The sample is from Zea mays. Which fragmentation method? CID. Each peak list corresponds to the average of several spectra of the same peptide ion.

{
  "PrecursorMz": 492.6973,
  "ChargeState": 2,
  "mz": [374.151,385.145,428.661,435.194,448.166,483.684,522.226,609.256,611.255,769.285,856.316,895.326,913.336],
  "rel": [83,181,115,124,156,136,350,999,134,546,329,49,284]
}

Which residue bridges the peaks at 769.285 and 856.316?
A difference of 87.031 is observed; it matches serine (S), residue mass 87.032.

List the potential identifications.
AGSC[+57.0215]SSC[+57.0215]AGK
Estimated confidence: secure
Competing matches: nothing close

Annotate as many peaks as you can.
435.19: y4
522.23: y5
609.26: y6
769.29: y7
385.15: y7^2
856.32: y8
428.66: y8^2
913.34: y9
895.33: y9-H2O
448.17: y9-H2O^2
483.68: parent-H2O^2

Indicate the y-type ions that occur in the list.
y4, y5, y6, y7, y8 and y9.

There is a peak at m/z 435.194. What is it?
m/z 435.194, ion y4, the last 4 residues (CAGK), charge 1+.

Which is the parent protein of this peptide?
Ferredoxin-1, chloroplastic (FDX1, P27787), residues 93 to 102; the same sequence is also encoded elsewhere (other genes: 2).